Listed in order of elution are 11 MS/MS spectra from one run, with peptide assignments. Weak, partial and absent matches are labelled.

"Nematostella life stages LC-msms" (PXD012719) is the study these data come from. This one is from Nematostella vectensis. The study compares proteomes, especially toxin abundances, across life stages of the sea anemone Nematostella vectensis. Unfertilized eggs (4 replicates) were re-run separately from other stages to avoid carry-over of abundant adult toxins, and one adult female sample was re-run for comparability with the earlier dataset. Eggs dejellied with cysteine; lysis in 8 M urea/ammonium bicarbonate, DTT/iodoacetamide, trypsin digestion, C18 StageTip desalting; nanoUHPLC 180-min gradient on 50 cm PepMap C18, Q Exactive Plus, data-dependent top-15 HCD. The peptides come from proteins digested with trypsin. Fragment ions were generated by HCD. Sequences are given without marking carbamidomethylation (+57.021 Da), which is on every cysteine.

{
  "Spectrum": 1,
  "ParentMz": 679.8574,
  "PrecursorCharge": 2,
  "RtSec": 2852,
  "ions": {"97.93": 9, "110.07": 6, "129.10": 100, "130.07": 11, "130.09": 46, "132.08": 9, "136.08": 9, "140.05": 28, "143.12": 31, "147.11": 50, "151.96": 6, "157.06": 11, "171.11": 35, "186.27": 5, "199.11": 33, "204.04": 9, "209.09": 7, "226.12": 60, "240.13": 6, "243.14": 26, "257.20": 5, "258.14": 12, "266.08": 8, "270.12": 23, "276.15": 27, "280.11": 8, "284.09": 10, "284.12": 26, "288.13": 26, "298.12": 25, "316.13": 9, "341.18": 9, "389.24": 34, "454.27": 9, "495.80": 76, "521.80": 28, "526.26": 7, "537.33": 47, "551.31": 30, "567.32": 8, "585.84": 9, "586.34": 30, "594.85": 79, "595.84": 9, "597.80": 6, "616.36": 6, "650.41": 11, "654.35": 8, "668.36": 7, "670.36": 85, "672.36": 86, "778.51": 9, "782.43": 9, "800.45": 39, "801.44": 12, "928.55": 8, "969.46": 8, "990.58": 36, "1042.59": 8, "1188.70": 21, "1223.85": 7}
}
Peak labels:
147.11 → y_1
276.15 → y_2
389.24 → y_3
672.36 → y_6
800.45 → y_7
928.55 → y_8
1042.59 → y_9
521.80 → y_9^2+
316.13 → b_2
129.10 → y_1-18
130.09 → y_1-17
258.14 → y_2-18
654.35 → y_6-18
782.43 → y_7-18
298.12 → b_2-18
668.36 → b_5-18
288.13 → a_2
670.36 → prec-18^2+
284.12 → int. PAD
Likeliest peptide: EWNKKPADLEK via the M+1 peak
Probability: 0.99

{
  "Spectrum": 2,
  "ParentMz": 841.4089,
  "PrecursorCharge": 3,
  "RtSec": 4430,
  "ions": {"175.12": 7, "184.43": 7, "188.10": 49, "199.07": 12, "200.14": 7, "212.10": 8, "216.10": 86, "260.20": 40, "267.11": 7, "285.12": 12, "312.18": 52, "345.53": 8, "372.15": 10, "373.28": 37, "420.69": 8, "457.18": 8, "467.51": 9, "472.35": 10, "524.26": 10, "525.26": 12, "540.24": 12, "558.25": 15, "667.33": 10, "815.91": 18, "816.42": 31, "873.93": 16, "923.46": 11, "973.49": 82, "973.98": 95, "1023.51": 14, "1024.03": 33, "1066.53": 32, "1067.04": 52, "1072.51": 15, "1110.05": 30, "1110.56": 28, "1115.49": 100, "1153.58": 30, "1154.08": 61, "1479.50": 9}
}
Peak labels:
260.20 → y_2
373.28 → y_3
472.35 → y_4
816.42 → y_13^2+
873.93 → y_14^2+
923.46 → y_15^2+
973.98 → y_16^2+
1023.51 → y_17^2+
1067.04 → y_18^2+
1110.56 → y_19^2+
1154.08 → y_20^2+
216.10 → b_2
199.07 → b_2-17
285.12 → b_3-18
372.15 → b_4-18
558.25 → b_6-18
188.10 → a_2
Likeliest peptide: NTSSSVTVDDENQRECN[+0.9840]IVLLK
Probability: 0.40
Could also be: NTSSSVTVDDEN[+0.9840]QRECNIVLLK 0.30; NTSSSVTVDDENQ[+0.9840]RECNIVLLK 0.20
Positional isomers that this scan does not fully resolve.

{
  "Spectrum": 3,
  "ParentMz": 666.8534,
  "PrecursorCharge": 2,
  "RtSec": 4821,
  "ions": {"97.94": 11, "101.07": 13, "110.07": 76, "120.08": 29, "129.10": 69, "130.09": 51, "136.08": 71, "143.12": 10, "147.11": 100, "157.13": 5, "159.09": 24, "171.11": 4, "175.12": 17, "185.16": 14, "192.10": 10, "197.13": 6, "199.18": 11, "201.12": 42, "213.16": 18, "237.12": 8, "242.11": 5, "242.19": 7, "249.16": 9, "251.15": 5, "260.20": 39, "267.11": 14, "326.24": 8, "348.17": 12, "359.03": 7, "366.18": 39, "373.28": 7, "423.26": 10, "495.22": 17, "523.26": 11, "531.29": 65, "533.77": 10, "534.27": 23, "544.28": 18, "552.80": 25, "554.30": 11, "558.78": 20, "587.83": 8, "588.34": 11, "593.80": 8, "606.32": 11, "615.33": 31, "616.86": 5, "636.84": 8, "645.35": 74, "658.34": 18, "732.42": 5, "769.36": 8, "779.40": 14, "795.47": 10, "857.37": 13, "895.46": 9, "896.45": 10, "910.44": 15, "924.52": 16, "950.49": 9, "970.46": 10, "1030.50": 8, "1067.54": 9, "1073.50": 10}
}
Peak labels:
147.11 → y_1
260.20 → y_2
423.26 → y_3
554.30 → y_4
552.80 → y_8^2+
366.18 → b_3
495.22 → b_4
779.40 → b_6
910.44 → b_7
1073.50 → b_8
593.80 → b_9^2+
129.10 → y_1-18
130.09 → y_1-17
242.19 → y_2-18
950.49 → y_7-17
544.28 → y_8-17^2+
348.17 → b_3-18
201.12 → a_2
658.34 → prec-17^2+
251.15 → int. IH
267.11 → int. HE
110.07 → imm(H)
136.08 → imm(Y)
Likeliest peptide: DIHEK[+43.0058]IMYIK
Probability: 0.75
Could also be: [+43.0058]-DIHEKIMYIK 0.10
Positional isomers that this scan does not fully resolve.

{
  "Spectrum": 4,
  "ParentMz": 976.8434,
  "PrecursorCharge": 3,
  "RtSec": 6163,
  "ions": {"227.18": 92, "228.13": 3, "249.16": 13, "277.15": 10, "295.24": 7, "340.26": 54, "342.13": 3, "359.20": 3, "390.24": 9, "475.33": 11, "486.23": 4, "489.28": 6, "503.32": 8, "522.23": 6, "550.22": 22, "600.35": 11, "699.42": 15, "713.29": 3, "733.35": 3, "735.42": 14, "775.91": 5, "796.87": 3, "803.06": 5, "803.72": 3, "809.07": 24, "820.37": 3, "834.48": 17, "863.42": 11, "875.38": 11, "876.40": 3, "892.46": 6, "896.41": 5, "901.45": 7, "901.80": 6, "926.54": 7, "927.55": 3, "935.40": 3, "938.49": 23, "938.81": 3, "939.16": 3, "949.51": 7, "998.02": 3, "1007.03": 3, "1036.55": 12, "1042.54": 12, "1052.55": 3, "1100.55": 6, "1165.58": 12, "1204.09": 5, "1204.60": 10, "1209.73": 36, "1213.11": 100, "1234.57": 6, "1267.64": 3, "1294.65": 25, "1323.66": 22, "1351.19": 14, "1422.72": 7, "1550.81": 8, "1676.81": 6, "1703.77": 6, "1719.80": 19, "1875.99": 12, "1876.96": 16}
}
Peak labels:
489.28 → y_4
735.42 → y_6
834.48 → y_7
949.51 → y_8
1036.55 → y_9
1165.58 → y_10
1323.66 → y_12
1422.72 → y_13
1550.81 → y_14
775.91 → y_14^2+
1875.99 → y_17
938.49 → y_17^2+
1007.03 → y_18^2+
1042.54 → y_19^2+
1213.11 → y_22^2+
1294.65 → y_23^2+
863.42 → y_23^3+
1351.19 → y_24^2+
938.81 → y_25^3+
227.18 → b_2
340.26 → b_3
503.32 → b_4
1052.55 → b_9
359.20 → y_6-18^2+
998.02 → y_18-18^2+
1204.09 → y_22-18^2+
1204.60 → y_22-17^2+
475.33 → a_4
249.16 → int. LY-28
277.15 → int. LY
342.13 → int. PED
390.24 → int. LLY
550.22 → int. PEDAH
Likeliest peptide: LLLYPEDAHPLDKVGTESDVFVNTVR via the M+1 peak
Probability: 0.99

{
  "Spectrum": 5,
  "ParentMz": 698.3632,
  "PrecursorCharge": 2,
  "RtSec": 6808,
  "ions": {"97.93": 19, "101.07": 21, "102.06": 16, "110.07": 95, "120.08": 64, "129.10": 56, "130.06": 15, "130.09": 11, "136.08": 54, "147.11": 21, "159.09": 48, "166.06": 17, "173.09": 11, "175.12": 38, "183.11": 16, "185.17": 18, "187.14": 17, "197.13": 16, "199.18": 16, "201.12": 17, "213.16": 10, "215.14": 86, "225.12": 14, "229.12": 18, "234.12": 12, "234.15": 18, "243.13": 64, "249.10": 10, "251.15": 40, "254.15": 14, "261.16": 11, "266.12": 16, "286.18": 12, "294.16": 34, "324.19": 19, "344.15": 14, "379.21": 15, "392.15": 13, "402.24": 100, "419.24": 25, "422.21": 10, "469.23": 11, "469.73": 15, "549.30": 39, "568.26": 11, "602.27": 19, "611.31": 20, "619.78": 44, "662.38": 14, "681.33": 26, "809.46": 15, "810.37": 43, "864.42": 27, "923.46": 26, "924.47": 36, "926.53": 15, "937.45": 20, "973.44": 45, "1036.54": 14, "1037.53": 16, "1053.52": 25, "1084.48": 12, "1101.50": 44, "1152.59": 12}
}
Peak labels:
147.11 → y_1
234.15 → y_2
402.24 → y_4
549.30 → y_5
662.38 → y_6
809.46 → y_7
924.47 → y_8
1053.52 → y_9
1152.59 → y_10
243.13 → b_2
129.10 → y_1-18
130.09 → y_1-17
225.12 → b_2-18
324.19 → b_3-18
568.26 → b_5-18
102.06 → a_1
215.14 → a_2
344.15 → int. VED
392.15 → int. EDF
120.08 → imm(F)
Likeliest peptide: ELVEDFIFPASK via the M+1 peak
Probability: 0.99

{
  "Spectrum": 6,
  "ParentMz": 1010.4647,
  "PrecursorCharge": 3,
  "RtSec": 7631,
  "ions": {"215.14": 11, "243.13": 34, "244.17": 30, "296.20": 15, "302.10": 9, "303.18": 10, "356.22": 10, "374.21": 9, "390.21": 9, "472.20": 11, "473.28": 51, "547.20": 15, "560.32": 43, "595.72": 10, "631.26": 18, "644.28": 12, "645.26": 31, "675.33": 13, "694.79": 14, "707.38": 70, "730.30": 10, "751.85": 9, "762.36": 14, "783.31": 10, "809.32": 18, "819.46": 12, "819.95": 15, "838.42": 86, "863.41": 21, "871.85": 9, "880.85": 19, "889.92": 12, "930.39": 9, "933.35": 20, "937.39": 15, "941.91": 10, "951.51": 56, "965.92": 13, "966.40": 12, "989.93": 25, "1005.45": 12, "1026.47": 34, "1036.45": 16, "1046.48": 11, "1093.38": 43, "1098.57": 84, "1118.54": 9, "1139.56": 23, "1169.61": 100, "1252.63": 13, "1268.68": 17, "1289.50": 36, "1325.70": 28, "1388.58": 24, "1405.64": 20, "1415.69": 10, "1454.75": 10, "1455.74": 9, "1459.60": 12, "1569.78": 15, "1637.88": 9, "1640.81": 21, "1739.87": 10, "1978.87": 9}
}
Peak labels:
303.18 → y_2
473.28 → y_4
560.32 → y_5
707.38 → y_6
838.42 → y_7
951.51 → y_8
1098.57 → y_9
1169.61 → y_10
1268.68 → y_11
1325.70 → y_12
1454.75 → y_13
1569.78 → y_14
1640.81 → y_15
1739.87 → y_16
644.28 → b_5
933.35 → b_7
1093.38 → b_8
547.20 → b_8^2+
595.72 → b_9^2+
1289.50 → b_10
645.26 → b_10^2+
1388.58 → b_11
694.79 → b_11^2+
1459.60 → b_12
730.30 → b_12^2+
880.85 → b_15^2+
930.39 → b_16^2+
965.92 → b_17^2+
871.85 → b_15-18^2+
296.20 → int. PVV
302.10 → int. DEG
Likeliest peptide: CRTPECECPVVADEGVAFLMFSGLQR via the M+1 peak
Probability: 0.99

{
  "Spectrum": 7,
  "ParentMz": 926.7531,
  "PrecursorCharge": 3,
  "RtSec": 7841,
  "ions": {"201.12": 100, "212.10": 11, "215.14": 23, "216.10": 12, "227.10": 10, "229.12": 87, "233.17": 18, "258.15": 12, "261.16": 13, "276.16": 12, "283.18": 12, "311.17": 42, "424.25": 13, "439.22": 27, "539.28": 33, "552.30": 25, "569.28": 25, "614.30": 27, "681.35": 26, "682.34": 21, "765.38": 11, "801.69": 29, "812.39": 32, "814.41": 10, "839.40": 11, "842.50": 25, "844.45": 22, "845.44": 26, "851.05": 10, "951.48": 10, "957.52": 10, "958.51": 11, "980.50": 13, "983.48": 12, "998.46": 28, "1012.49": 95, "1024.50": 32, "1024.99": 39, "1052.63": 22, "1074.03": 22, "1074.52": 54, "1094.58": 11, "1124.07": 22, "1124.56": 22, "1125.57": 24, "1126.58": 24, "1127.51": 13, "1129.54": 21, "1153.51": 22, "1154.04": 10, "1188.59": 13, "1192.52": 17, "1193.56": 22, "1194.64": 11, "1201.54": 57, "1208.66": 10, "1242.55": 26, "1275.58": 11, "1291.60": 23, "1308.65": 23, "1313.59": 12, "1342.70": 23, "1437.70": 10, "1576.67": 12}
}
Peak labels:
276.16 → y_2
439.22 → y_3
552.30 → y_4
681.35 → y_5
812.39 → y_6
998.46 → y_7
1127.51 → y_8
1242.55 → y_9
1313.59 → y_10
1201.54 → y_20^2+
229.12 → b_2
258.15 → y_2-18
1192.52 → y_20-18^2+
569.28 → b_6-18
201.12 → a_2
212.10 → int. PGG
311.17 → int. PGGV
424.25 → int. PGGVI
539.28 → int. PGGVID
Likeliest peptide: EVFPGGVIDKCDFADEWMELYEK via the M+1 peak
Probability: 0.99

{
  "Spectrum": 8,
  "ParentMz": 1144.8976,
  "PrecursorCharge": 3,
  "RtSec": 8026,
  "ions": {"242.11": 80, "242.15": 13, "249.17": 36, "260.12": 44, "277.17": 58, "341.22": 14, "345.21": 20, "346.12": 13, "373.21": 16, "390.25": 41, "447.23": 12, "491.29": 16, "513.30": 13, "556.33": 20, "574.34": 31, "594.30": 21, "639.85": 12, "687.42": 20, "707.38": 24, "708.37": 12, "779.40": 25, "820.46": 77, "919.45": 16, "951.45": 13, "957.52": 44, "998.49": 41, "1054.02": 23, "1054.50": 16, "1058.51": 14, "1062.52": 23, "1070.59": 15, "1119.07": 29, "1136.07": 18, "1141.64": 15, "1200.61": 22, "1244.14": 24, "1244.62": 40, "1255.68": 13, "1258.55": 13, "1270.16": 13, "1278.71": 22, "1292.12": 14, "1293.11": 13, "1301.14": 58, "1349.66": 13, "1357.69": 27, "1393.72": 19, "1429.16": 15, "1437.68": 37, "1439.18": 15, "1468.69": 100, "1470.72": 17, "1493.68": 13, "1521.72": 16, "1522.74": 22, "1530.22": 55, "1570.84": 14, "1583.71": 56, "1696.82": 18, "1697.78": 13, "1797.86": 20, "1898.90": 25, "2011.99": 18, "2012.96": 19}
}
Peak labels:
447.23 → y_4
594.30 → y_5
707.38 → y_6
820.46 → y_7
957.52 → y_8
1070.59 → y_9
1141.64 → y_10
1278.71 → y_11
639.85 → y_11^2+
1393.72 → y_12
919.45 → y_16^2+
998.49 → y_18^2+
1062.52 → y_19^2+
1119.07 → y_20^2+
1200.61 → y_21^2+
1244.14 → y_22^2+
1301.14 → y_23^2+
1357.69 → y_24^2+
1437.68 → y_25^2+
1530.22 → y_27^2+
260.12 → b_3
373.21 → b_4
1493.68 → b_14
1054.02 → y_19-17^2+
1292.12 → y_23-18^2+
1429.16 → y_25-17^2+
1521.72 → y_27-17^2+
242.11 → b_3-18
345.21 → a_4
242.15 → int. LQ
346.12 → int. GQC
Likeliest peptide: STAIGQCINSYLQGTSELDDHAIHLLFSANR via the M+1 peak
Probability: 0.99

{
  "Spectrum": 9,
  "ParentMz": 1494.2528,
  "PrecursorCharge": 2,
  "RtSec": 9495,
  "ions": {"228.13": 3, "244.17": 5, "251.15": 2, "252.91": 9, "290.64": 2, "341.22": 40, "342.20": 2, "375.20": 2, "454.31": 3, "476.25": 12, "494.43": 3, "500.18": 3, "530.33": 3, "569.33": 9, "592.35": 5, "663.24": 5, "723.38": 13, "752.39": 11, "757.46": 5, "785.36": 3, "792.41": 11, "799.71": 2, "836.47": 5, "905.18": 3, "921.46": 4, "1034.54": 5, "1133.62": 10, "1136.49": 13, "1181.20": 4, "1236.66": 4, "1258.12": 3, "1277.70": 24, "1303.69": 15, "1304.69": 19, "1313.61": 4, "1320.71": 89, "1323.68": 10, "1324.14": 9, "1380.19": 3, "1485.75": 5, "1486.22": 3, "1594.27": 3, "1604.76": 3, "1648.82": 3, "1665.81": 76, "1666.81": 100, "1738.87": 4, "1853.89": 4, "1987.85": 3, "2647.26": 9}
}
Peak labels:
244.17 → y_2
341.22 → y_3
792.41 → y_6
921.46 → y_7
1034.54 → y_8
1133.62 → y_9
342.20 → b_3
592.35 → b_5
723.38 → b_6
836.47 → b_7
1313.61 → b_11
1738.87 → b_15
1853.89 → b_16
Likeliest peptide: IDILHMLSCDDQLLADVLEWHQPPK via the M+1 peak
Probability: 0.85
Could also be: IDILHMLSCDDQ[+0.9840]LLADVLEWHQPPK 0.15
The 1 Da shift has two readings: isotope or deamidation.

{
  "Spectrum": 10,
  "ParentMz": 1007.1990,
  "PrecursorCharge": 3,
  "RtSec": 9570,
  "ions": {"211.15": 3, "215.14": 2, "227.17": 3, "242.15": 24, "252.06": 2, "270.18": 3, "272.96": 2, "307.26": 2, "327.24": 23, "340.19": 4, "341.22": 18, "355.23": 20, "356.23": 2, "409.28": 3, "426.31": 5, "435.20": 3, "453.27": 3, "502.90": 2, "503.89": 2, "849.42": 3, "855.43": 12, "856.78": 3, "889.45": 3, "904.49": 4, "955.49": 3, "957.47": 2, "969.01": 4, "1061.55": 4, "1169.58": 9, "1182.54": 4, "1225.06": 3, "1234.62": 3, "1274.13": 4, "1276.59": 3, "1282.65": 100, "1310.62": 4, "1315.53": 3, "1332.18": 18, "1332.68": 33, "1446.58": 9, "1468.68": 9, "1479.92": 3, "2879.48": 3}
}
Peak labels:
1061.55 → y_17^2+
1169.58 → y_19^2+
1282.65 → y_21^2+
1332.18 → y_22^2+
242.15 → b_3
355.23 → b_4
1274.13 → y_21-17^2+
327.24 → a_4
211.15 → int. LP
215.14 → int. IT
270.18 → int. GIV
340.19 → int. ELP
1332.68 → y_22^2+ isotope
Likeliest peptide: ALGIVPESEWEQFITALRQELPSTFR via the M+2 peak
Probability: 0.60

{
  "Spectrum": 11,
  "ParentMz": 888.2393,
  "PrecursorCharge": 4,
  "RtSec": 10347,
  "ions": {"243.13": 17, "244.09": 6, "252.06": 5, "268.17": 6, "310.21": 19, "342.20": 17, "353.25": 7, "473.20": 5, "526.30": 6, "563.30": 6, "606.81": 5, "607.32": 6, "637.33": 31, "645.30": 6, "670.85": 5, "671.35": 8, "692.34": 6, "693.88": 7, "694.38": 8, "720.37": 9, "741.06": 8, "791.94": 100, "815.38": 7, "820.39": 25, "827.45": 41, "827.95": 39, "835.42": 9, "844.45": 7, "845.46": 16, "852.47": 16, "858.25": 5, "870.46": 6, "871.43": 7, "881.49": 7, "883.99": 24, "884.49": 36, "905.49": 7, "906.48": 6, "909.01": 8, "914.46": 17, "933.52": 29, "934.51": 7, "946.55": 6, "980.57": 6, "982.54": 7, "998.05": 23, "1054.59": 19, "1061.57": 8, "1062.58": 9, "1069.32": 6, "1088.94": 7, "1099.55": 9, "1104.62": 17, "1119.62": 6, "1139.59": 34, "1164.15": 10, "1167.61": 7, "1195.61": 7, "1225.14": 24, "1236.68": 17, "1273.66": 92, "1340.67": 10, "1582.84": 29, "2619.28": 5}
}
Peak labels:
563.30 → y_5
692.34 → y_6
820.39 → y_7
1061.57 → y_9
1273.66 → y_11
637.33 → y_11^2+
693.88 → y_12^2+
1582.84 → y_14
791.94 → y_14^2+
827.45 → y_15^2+
883.99 → y_16^2+
933.52 → y_17^2+
998.05 → y_18^2+
1054.59 → y_19^2+
244.09 → b_3
473.20 → b_6
815.38 → b_9
914.46 → b_10
1099.55 → b_12
1340.67 → b_14
1195.61 → b_13-17
243.13 → int. LE
268.17 → int. APV
310.21 → int. PVI
342.20 → int. VLE
694.38 → y_12^2+ isotope
884.49 → y_16^2+ isotope
1062.58 → y_9 isotope
Likeliest peptide: GADASAQTLVNALQVLEVLAPVIPDKLQEMAVSR via the M+3 peak
Probability: 0.99